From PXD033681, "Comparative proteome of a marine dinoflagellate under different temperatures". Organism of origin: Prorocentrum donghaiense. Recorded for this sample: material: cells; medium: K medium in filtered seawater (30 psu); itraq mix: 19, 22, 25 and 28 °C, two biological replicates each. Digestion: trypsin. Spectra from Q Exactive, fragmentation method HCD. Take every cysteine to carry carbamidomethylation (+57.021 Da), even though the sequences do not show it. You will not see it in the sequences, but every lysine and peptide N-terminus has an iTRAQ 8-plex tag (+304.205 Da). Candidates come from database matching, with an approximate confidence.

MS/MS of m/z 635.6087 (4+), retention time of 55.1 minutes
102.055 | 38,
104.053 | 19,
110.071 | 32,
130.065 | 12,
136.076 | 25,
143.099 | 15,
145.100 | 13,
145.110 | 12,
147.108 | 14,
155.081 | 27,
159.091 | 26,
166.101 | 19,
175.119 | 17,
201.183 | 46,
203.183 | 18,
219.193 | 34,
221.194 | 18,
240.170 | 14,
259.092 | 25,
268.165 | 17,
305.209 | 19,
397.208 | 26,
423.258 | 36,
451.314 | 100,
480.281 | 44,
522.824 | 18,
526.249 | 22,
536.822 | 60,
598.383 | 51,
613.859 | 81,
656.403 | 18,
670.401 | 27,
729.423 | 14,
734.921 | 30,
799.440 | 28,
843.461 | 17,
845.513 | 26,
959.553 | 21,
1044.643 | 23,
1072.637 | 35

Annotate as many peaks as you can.
| m/z | ion |
|---|---|
| 451.314 | y1 +K |
| 598.383 | y2 +F |
| 729.423 | y3 +M |
| 843.461 | y4 +N |
| 845.513 | b5 |
| 423.258 | b5++ |
| 959.553 | b6 +N |
| 480.281 | b6++ |
| 1072.637 | b7 +I |
| 536.822 | b7++ |
| 613.859 | b9++ +PG |
| 670.401 | b10++ +I |
| 734.921 | b11++ +E |
| 799.440 | b12++ +E |
| 1044.643 | a7 |
| 155.081 | internal-PG |
| 259.092 | internal-EE |
| 268.165 | internal-IPG |
| 397.208 | internal-PGIE |
| 526.249 | internal-PGIEE |
| 102.055 | E immonium |
| 104.053 | M immonium |
| 305.209 | cleaved tag |

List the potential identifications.
RLGVN(deam)NIPGIEEVNMFK
Reliability: 95%

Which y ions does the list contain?
y1, y2, y3 and y4.

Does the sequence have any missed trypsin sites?
1 found, after R1.

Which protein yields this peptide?
Nascent polypeptide-associated complex subunit beta (PCOR1329_LOCUS74879, A0ABN9XA52, Prorocentrum cordatum), residues 64 to 80.

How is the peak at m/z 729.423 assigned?
Peak at m/z 729.423, assigned y3: the last 3 residues (MFK), charge 1+.